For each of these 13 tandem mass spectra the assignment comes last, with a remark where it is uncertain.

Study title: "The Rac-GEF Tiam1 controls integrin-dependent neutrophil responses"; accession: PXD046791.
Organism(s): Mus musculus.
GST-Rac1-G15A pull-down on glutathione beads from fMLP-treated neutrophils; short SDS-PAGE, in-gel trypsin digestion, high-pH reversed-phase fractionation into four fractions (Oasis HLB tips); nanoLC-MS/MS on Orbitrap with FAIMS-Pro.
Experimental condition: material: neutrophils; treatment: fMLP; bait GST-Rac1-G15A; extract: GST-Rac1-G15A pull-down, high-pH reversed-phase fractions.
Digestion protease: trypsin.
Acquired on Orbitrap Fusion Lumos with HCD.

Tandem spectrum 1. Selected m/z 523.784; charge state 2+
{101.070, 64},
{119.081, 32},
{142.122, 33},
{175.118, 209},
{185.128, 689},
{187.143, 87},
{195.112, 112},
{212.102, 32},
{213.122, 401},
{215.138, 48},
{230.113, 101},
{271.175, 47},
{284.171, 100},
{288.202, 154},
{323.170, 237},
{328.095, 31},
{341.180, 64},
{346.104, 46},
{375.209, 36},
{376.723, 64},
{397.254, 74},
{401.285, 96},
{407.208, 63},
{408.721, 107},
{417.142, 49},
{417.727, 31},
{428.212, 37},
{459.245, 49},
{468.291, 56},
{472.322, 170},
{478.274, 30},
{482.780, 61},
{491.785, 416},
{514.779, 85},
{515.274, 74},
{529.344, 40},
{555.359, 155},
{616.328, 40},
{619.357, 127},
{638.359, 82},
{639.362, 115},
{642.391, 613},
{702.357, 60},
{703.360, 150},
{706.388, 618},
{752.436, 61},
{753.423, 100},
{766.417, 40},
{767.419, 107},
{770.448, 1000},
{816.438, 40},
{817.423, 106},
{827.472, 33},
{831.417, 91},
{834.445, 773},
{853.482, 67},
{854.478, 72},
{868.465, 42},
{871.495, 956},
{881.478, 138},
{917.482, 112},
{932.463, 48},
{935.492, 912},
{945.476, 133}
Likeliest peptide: K[+42.0106]EQM[+15.9949]ALLR (0.25); or [+42.0106]-KEQM[+15.9949]ALLR (0.10); or something else (0.65)
Localization is not certain.
Observed mass: 1045.553 Da
Fragment matches for the leading candidate: precursor-CH4SO++ (491.79); y1+ (175.12); y4+ (472.32); y5-CH4SO+ (555.36); y2+ (288.20); y5+ (619.36); y3+ (401.29); precursor-H2O++ (514.78); precursor-NH3++ (515.27); Q immonium (101.07); y2-NH3+ (271.18); b3+ (428.21)

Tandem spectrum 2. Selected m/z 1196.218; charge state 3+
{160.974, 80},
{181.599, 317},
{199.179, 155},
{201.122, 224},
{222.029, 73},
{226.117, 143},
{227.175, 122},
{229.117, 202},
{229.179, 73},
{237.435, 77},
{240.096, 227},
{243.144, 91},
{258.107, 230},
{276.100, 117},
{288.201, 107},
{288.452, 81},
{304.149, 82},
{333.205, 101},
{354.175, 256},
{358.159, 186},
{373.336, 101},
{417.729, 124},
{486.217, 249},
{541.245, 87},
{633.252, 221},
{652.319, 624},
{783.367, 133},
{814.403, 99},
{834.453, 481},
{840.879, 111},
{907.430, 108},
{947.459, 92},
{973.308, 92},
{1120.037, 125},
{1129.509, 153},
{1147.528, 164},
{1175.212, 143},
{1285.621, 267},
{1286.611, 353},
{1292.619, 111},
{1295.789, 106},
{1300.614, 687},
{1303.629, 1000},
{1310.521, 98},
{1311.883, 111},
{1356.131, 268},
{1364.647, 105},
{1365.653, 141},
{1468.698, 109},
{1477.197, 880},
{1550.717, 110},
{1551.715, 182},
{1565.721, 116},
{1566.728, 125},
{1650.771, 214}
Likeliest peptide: DIEQM[+15.9949]PQQPTYVQALFDFDPQEDGELGFRR as its M+1 isotope (0.90)
Theoretical neutral mass: 3584.6518 Da
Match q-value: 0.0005
Source protein: Growth factor receptor-bound protein 2 (Grb2, Q60631)
Taxon: Mus musculus
Observed mass: 3585.632 Da (M+1 peak)
Order not shown by the fragments: D1-I2, P6-Q7, P9-Y11, V12-F16, F18-D19, P20-D23, G24-R30
Fragment matches: y11+ (1303.63); y25++ (1477.20); y22++ (1300.61); y11++ (652.32); y7+ (834.45); y11-NH3+ (1286.61); y23-NH3++ (1356.13); y11-H2O+ (1285.62); internal PQQ (354.18); b4+ (486.22); internal EQ (258.11); internal EQ-H2O (240.10); a2+ (201.12); b5+ (633.25); b2+ (229.12); b3+ (358.16); internal PQ (226.12); y13++ (783.37); y19++ (1120.04); y13+ M+1 (1566.73); y7++ (417.73); internal QM[+15.9949] (276.10); y13+ (1565.72); y14++ (840.88); y26++ (1550.72); y25-NH3++ (1468.70); y23++ (1364.65)

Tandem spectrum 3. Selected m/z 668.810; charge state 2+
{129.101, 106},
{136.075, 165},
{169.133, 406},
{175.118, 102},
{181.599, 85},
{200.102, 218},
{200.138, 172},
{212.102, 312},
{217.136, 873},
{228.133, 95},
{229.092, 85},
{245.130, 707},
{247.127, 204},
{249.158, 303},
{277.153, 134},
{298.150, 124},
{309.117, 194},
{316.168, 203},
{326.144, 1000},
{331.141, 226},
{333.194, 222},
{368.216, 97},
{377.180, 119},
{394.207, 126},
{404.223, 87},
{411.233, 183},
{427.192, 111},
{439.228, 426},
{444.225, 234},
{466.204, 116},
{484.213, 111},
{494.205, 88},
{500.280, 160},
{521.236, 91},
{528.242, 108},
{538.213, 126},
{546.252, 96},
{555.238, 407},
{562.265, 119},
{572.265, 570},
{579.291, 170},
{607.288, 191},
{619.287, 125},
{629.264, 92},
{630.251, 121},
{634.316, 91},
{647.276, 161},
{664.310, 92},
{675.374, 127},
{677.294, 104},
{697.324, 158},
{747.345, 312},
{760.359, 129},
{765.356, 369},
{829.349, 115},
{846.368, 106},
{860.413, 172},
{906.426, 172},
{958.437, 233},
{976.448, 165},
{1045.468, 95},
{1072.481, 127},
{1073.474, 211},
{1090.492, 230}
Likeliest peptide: LMAQYGTPNNID (0.99)
Theoretical neutral mass: 1335.6129 Da
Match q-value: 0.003
Source protein: Myeloperoxidase (Mpo, P11247)
Taxon: Mus musculus
Observed mass: 1335.605 Da
Termini: one end was not made by the enzyme
Order not shown by the fragments: L1-M2, P8-N9, I11-D12
Fragment matches: internal PNN (326.14); a2+ (217.14); b2+ (245.13); y5+ (572.27); internal PNNI (439.23); y5-NH3+ (555.24); b7+ (765.36); b7-H2O+ (747.35); internal PN (212.10); b4+ (444.23); b9-H2O+ (958.44); b10+ (1090.49); internal MAQ (331.14); internal AQ (200.10); b10-NH3+ (1073.47); y2+ (247.13); b3+ (316.17); b5+ (607.29); internal NI-CO (200.14); a5+ (579.29); Y immonium (136.08); b9+ (976.45); b10-H2O+ (1072.48); internal TPNN (427.19); internal NI (228.13); b6+ (664.31); internal MAQY (494.21); internal NN (229.09)

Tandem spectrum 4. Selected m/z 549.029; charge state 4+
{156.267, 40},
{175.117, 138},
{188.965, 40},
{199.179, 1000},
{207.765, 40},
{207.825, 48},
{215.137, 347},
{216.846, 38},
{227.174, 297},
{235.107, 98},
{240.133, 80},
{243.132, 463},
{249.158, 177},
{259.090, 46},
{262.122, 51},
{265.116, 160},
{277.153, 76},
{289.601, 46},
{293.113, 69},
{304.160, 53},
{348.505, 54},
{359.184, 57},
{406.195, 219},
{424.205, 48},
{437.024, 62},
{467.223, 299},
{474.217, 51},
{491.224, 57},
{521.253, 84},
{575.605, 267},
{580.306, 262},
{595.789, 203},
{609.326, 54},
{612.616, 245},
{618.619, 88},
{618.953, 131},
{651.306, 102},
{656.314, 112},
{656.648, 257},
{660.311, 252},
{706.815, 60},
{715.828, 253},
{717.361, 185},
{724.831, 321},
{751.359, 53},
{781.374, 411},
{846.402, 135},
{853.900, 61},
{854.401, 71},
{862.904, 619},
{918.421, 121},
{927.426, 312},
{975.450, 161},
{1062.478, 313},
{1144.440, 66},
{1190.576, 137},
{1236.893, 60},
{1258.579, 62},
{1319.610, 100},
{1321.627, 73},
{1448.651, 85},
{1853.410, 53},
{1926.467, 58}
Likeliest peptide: LLLEYLEEKSEEHLYER (0.75); or something else (0.25)
Observed mass: 2192.087 Da
Fragment matches: a2+ (199.18); y13++ (862.90); internal LE (243.13); y12++ (781.37); internal LE-CO (215.14); y11++ (724.83); y8+ (1062.48); y14++ (927.43); y3+ (467.22); b2+ (227.17); y13+++ (575.61); y4+ (580.31); y15+++ M+1 (656.65); y11-H2O++ (715.83); y10++ (660.31); internal LEY (406.20); y9++ (595.79); y5+ (717.36); internal YL-CO (249.16); y7+ (975.45); internal EY-CO (265.12); y1+ (175.12); y9+ (1190.58); y6+ (846.40); y14+++ M+1 (618.95); y14-H2O++ (918.42); y15+++ (656.31); y10-H2O++ (651.31); y10+ (1319.61); y14+++ (618.62); y11+ (1448.65); y12+++ (521.25); internal YL (277.15); y13-H2O++ M+1 (854.40); internal EY (293.11); y13-H2O++ (853.90); y5++ (359.18); y2+ (304.16); internal EEKS (474.22); internal EE (259.09)

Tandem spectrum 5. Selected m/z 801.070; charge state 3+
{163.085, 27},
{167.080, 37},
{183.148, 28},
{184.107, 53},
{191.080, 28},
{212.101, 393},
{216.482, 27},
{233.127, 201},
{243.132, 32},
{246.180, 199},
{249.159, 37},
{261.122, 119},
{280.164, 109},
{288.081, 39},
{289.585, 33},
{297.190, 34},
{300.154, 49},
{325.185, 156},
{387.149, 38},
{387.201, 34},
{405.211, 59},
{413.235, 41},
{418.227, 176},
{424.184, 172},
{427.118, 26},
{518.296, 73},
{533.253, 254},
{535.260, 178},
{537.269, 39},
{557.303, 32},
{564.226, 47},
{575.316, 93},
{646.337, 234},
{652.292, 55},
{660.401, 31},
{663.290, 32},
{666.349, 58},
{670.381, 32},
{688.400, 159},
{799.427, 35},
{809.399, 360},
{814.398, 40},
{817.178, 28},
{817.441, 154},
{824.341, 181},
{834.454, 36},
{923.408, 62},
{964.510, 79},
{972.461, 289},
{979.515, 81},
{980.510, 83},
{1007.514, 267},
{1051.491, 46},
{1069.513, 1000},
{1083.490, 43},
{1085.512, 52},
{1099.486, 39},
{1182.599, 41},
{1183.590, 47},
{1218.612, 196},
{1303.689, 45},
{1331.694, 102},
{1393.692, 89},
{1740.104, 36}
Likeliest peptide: unassigned
Observed mass: 2400.188 Da

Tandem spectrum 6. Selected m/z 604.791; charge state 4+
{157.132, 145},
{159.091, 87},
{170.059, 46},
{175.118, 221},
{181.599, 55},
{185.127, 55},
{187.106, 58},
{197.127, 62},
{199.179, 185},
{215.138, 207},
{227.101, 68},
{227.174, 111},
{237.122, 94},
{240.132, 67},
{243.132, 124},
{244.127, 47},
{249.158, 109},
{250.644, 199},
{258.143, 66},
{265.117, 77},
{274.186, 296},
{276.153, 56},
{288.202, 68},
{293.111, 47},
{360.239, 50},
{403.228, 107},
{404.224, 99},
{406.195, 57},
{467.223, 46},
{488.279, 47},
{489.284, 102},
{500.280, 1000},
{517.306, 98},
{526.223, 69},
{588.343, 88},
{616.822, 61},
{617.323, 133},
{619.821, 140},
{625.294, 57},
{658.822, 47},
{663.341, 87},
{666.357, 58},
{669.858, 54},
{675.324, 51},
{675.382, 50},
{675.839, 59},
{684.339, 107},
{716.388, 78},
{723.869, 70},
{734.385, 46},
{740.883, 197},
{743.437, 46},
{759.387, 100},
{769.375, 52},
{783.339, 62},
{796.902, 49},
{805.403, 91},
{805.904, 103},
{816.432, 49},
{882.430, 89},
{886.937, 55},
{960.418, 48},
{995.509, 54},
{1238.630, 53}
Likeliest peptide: ALEESNYELEGK[+58.0055]IKEWYEK (0.75); or something else (0.25)
Observed mass: 2415.135 Da
Fragment matches: y11++ (740.88); a2+ (157.13); y9++ (619.82); y10++ (684.34); y12++ M+1 (805.90); y12++ (805.40); y6+ (882.43); W immonium (159.09); y2-H2O+ (258.14); internal YEL (406.20); y4+ (625.29); y2+ (276.15); b2+ (185.13); y13++ (886.94); y7+ (995.51); y9+ (1238.63)

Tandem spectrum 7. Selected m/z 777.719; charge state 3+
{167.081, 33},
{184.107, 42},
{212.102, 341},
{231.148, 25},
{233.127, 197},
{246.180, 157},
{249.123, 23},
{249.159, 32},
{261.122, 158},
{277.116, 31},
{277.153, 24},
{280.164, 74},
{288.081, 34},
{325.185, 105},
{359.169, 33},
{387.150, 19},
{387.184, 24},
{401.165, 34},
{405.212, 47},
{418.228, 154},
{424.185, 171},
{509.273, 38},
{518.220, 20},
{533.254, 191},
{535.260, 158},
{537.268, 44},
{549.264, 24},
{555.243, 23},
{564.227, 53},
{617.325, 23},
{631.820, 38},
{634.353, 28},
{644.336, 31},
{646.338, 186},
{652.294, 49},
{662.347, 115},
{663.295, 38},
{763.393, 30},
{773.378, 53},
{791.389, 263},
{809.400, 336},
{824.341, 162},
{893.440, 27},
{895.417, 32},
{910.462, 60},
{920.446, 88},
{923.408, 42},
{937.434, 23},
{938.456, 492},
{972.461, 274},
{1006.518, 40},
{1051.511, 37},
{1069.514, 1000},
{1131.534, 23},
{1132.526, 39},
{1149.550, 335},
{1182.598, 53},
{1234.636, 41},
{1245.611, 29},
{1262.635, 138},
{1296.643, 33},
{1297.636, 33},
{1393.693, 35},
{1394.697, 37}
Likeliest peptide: KFESGLEFPNLPYYIDGDVK (0.75); or something else (0.25)
Observed mass: 2330.135 Da
Fragment matches: y9+ (1069.51); b8+ (938.46); internal PN (212.10); y7+ (809.40); b10+ (1149.55); y8+ (972.46); b7+ (791.39); internal PY-CO (233.13); y5+ (533.25); y6+ (646.34); internal PYY (424.19); internal PY (261.12); y9++ (535.26); y2+ (246.18); y4+ (418.23); b11+ (1262.64); b6+ (662.35); internal PNL (325.19); a8+ (910.46); y10+ (1182.60); b7-H2O+ (773.38); internal PYYID (652.29); b3+ (405.21); internal LPYY (537.27); internal PN-CO (184.11); a11+ (1234.64); b10-NH3+ (1132.53); b11++ (631.82); y12+ M+1 (1394.70); y9-H2O+ (1051.51); y12+ (1393.69); internal DGD (288.08); internal IDGD (401.17); y11+ M+1 (1297.64); internal FPN (359.17); y11+ (1296.64); internal YI-CO (249.16); b6-H2O+ (644.34); internal FE (277.12); a7+ (763.39); b11-NH3+ (1245.61); a6+ (634.35); internal YI (277.15); b5+ (549.26); internal ESGL (387.18); b10-H2O+ (1131.53); internal YYID (555.24); internal FE-CO (249.12); internal DGDV (387.15)

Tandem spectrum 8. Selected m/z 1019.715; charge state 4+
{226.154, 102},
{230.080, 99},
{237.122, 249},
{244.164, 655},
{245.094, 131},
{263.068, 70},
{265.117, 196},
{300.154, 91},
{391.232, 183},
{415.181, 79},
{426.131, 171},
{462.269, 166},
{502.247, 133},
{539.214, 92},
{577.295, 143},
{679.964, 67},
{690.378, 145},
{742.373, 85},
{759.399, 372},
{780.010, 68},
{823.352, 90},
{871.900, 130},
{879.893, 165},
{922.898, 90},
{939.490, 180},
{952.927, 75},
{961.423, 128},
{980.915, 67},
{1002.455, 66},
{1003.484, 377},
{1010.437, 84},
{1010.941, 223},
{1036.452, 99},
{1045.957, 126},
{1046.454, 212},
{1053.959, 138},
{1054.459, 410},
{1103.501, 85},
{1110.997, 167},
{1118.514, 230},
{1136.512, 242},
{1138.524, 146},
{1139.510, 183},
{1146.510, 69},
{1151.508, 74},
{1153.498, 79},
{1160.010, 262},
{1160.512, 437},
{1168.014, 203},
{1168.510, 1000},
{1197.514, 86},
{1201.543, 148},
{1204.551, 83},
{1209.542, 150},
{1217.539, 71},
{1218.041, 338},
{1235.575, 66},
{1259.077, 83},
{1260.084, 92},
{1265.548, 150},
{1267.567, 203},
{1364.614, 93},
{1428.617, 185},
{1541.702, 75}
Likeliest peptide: TYLNGDHVTHPDFMLYDALDVVLYM[+15.9949]DPMCLDAFPK (0.85); or something else (0.15)
Theoretical neutral mass: 4074.8552 Da
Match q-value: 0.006
Source protein: Glutathione S-transferase class-mu 26 kDa isozyme (P08515)
Taxon: Schistosoma japonicum
Observed mass: 4074.831 Da
Order not shown by the fragments: T1-Y2, L3-H10, D12-L15, L19-D20, L23-M25, D26-C29, P34-K35
Fragment matches: y2+ (244.16); b20++ M+1 (1160.51); y9-H2O+ (1003.48); b20++ (1160.01); a2+ (237.12); y10+ (1136.51); b18++ M+1 (1046.45); y20++ (1168.01); b2+ (265.12); y3+ (391.23); internal YM[+15.9949]D (426.13); y4+ (462.27); y11-H2O+ (1265.55); b21++ (1209.54); b10+ (1138.52); y6+ (690.38); y5+ (577.30); y9-H2O++ (502.25); b18++ (1045.96); y2-H2O+ (226.15); internal LYM[+15.9949]D (539.21); internal DAL (300.15); b17++ (1010.44); b22++ (1259.08); internal DALD (415.18); b16++ (952.93); b20-NH3++ (1151.51); b11+ (1235.58)

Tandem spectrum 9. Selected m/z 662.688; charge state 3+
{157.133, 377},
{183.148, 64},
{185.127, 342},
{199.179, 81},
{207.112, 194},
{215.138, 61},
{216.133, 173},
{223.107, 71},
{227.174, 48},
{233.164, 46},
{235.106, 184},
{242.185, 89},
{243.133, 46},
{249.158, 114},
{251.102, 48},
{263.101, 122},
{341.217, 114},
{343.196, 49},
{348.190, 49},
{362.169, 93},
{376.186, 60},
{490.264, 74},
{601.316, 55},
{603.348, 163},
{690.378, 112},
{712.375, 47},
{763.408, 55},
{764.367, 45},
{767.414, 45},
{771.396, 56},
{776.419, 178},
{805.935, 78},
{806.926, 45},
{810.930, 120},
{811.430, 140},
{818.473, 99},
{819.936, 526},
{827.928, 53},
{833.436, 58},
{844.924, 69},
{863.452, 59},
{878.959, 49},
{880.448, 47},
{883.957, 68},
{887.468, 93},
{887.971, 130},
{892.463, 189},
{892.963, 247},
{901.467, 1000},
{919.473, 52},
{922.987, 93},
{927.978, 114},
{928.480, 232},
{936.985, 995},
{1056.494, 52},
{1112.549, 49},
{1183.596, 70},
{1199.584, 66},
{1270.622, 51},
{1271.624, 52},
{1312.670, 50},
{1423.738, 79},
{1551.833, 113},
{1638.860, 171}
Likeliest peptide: IAYSKDFETLKVDFLS[-18.0106]K (0.65); or IAYSKDFETLKVD[-18.0106]FLSK (0.15); or something else (0.20)
Localization is not certain.
Observed mass: 1985.042 Da
Fragment matches for the leading candidate: y15++ (901.47); y16++ (936.99); y14++ (819.94); a2+ (157.13); b2+ (185.13); y15-H2O++ M+1 (892.96); y16-NH3++ (928.48); internal AY-CO (207.11); y15-H2O++ (892.46); internal AY (235.11); y13++ (776.42); y2+ (216.13); y14+ (1638.86); y14-NH3++ (811.43); internal DF (263.10); y14-H2O++ (810.93); y16-H2O++ (927.98); y13+ (1551.83); y6+ (690.38); y7+ (818.47); internal VDF (362.17); internal LK (242.19); y12+ (1423.74); internal KVDF (490.26); internal YS-CO (223.11); internal TL (215.14); internal DFL (376.19); y15+++ (601.32); internal KVD (343.20); b3+ (348.19); internal YS (251.10); y12++ (712.38); y13-H2O++ (767.41)

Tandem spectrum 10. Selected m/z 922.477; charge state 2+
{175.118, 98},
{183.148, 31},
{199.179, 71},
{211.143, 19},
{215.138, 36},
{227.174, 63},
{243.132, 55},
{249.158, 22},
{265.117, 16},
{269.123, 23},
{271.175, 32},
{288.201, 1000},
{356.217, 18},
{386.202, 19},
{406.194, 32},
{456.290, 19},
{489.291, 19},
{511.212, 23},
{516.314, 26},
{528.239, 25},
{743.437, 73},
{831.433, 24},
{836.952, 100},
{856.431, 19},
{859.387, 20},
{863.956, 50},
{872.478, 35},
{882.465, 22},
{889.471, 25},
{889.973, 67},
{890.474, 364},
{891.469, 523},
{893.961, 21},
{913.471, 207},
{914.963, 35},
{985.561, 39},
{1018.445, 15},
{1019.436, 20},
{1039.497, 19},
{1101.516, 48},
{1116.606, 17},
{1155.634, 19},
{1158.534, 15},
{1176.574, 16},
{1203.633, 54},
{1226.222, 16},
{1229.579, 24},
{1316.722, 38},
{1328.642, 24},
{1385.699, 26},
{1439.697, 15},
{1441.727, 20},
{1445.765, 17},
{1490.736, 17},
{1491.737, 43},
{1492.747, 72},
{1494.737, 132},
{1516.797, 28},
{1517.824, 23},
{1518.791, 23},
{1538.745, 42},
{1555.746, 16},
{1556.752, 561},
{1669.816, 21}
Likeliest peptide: [+42.0106]-ERAEISMLEGAVLDIR (0.65); or something else (0.35)
Observed mass: 1842.939 Da
Fragment matches: y2+ (288.20); b14+ (1556.75); precursor-H2O++ (913.47); y15++ (836.95); y1+ (175.12); y7+ (743.44); internal EI (243.13); y11+ (1203.63); b9+ (1101.52); b14-H2O+ (1538.75); y9+ (985.56); y12+ (1316.72); internal EI-CO (215.14); y8+ (872.48); y2-NH3+ (271.18); y14+ (1516.80); y4+ (516.31); b4+ (528.24); b12+ (1328.64); b11+ (1229.58); b4-NH3+ (511.21); b7+ (859.39); b13+ (1441.73); y3-NH3+ (386.20); y13+ (1445.77); y10+ (1116.61); b10+ (1158.53)

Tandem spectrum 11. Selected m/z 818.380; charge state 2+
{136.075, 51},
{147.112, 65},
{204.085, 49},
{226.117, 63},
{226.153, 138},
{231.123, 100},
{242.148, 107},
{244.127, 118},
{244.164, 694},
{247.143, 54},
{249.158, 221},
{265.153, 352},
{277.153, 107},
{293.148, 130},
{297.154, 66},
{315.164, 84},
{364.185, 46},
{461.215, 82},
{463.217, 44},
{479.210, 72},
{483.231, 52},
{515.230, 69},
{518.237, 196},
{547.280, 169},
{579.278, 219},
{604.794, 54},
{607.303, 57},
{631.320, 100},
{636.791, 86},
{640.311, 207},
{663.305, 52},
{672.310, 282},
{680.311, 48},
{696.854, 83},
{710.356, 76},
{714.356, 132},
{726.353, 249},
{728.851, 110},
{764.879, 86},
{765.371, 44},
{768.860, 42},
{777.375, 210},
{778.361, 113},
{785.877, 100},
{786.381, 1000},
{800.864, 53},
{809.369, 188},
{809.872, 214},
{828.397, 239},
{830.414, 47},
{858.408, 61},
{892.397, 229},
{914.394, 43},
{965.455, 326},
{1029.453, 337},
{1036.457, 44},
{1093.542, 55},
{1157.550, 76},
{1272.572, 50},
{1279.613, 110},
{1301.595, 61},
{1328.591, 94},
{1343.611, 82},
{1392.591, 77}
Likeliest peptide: no reliable match
Observed mass: 1634.745 Da

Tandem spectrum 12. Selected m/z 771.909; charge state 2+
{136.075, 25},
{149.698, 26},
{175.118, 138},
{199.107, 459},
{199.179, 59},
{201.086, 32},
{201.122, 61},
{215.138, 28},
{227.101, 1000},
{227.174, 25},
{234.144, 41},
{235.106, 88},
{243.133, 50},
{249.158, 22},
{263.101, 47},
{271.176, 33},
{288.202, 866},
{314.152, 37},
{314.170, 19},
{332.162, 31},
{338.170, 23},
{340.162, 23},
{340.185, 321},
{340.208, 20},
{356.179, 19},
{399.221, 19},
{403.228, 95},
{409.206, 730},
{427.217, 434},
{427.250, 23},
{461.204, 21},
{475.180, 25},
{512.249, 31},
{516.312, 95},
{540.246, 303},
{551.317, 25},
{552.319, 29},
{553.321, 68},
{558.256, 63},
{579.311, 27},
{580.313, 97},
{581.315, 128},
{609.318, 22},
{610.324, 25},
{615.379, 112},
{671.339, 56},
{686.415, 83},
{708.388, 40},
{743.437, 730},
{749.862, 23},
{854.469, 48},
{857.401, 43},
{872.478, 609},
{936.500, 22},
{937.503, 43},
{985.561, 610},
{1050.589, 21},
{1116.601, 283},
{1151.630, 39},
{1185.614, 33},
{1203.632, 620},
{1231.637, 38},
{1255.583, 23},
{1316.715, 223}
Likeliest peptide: [+26.0157]-AEISMLEGAVLDIR (0.90)
Theoretical neutral mass: 1541.8123 Da
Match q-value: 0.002
Source protein: Glutathione S-transferase class-mu 26 kDa isozyme (P08515)
Taxon: Schistosoma japonicum
Observed mass: 1541.803 Da
Order not shown by the fragments: A1-E2
Fragment matches: b2+ (227.10); y2+ (288.20); b4-H2O+ (409.21); y7+ (743.44); y11+ (1203.63); y9+ (985.56); y8+ (872.48); a2+ (199.11); b4+ (427.22); b3+ (340.19); b5-H2O+ (540.25); y10+ (1116.60); y12+ (1316.72); y1+ (175.12); y5+ (615.38); y4+ (516.31); y3+ (403.23); y6+ (686.42); b5+ (558.26); internal IS (201.12); b6+ (671.34); internal EI (243.13); y8-H2O+ (854.47); b8+ (857.40); internal ISM-H2O (314.15); y11-H2O+ (1185.61); y2-NH3+ (271.18); internal ISM (332.16); internal EI-CO (215.14); internal EISM (461.20); a4+ (399.22)

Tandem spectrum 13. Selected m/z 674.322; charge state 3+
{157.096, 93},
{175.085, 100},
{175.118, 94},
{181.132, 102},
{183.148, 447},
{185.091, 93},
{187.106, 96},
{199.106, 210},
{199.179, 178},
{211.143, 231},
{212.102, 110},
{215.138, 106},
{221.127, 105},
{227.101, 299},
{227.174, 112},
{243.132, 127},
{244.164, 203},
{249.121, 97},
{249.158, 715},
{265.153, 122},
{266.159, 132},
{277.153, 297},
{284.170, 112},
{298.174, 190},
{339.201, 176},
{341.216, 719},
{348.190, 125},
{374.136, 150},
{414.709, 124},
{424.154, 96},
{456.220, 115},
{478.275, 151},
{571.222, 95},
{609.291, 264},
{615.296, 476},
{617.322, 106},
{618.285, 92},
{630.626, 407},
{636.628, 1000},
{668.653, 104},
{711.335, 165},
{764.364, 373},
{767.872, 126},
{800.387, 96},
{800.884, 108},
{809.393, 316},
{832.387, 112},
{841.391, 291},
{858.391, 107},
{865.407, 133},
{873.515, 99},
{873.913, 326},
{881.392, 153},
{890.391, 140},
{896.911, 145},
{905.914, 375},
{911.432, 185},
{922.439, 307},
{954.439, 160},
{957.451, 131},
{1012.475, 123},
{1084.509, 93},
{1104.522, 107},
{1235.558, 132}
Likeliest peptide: LPEM[+15.9949]LK[+58.0055]MFEDRLC[+57.0215]HK (0.75); or something else (0.25)
Observed mass: 2019.944 Da
Fragment matches: y14+++ (636.63); a2+ (183.15); y13++ (905.91); y13-CH4SO++ (873.91); y12-CH4SO++ (809.39); y14-CH4SO++ (922.44); y12++ (841.39); b2+ (211.14); y10++ (711.34); y14++ (954.44); internal PEM[+15.9949] (374.14); y13-H2O++ (896.91); y2-H2O+ (266.16); y9+ (1235.56); y7+ (957.45); y11++ (767.87); y6++ (414.71); y12-H2O++ (832.39); y2+ (284.17); y8+ (1104.52); precursor-NH3+++ (668.65); y9++ (618.29)